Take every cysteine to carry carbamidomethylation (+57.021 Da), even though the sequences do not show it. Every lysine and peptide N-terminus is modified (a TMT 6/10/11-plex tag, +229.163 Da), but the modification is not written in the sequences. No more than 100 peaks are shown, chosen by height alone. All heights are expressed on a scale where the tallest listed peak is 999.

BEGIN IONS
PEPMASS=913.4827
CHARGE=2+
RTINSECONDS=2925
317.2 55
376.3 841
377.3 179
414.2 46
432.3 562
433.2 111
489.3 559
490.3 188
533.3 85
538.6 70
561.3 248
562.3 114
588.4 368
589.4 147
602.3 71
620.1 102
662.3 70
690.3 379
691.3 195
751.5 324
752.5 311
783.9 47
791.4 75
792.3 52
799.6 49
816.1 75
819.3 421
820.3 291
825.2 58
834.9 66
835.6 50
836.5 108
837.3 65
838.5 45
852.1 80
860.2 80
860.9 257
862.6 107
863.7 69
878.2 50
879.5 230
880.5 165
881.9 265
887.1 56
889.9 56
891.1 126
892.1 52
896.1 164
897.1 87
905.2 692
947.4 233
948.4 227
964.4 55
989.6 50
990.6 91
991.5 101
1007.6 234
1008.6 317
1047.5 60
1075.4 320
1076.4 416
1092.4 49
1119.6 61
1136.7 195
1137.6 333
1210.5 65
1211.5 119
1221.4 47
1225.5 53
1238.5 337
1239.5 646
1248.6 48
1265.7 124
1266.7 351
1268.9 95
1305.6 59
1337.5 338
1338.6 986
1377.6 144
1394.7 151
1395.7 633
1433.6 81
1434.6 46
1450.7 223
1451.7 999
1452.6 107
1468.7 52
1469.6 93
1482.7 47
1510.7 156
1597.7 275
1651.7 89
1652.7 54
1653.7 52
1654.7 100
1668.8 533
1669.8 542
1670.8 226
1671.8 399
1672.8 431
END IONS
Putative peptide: SDEEEQQYVIK
How sure: secure, 99%
Modifications: only the fixed ones | Chemical formula: C74[13C]8H130N16[15N]2O28 | Backbone bonds with an ion: 10 of 10 | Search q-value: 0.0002 | From protein: E3 SUMO-protein ligase ZNF451 (ZNF451, Q9Y4E5) | Neutral mass: 1824.951 Da
Ion assignments: y1 at 376.3 | y2 at 489.3 | y3 at 588.4 | y4 at 751.5 | y5 at 879.5 | y6 at 1007.6 | y7 at 1136.7 | y8 at 1265.7 | y9 at 1394.7 | b1 at 317.2 | b2 at 432.3 | b3 at 561.3 | b4 at 690.3 | b5 at 819.3 | b6 at 947.4 | b7 at 1075.4 | b8 at 1238.5 | b9 at 1337.5 | b10 at 1450.7 | y6-H2O at 989.6 | y6-NH3 at 990.6 | y7-NH3 at 1119.6 | y8-NH3 at 1248.6 | y9-NH3 at 1377.6 | b2-H2O at 414.2 | b8-NH3 at 1221.4 | b10-NH3 at 1433.6 | a3 at 533.3 | a4 at 662.3 | a5 at 791.4 | a7 at 1047.5 | a8 at 1210.5 | y1 iso1 at 377.3 | b2 iso1 at 433.2 | y2 iso1 at 490.3 | b3 iso1 at 562.3 | y3 iso1 at 589.4 | b4 iso1 at 691.3 | y5 iso1 at 880.5 | b10-NH3 iso1 at 1434.6

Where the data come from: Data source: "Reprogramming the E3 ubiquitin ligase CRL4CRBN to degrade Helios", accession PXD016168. Taxonomy: Homo sapiens. Recorded for this sample: run type: fraction series; strain: Jurkat; material: cells; health: T-cell acute lymphoblastic leukemia cell line; time: 4 hours; tmt channels: vehicle (DMSO) x3, ALV1 1 µM, ALV2 1 µM; fraction: 4. Enzymatic digestion was performed using trypsin. Which instrument and fragmentation? Orbitrap Fusion Lumos and CID. Fragment masses are of low resolution, good to about 0.5 m/z.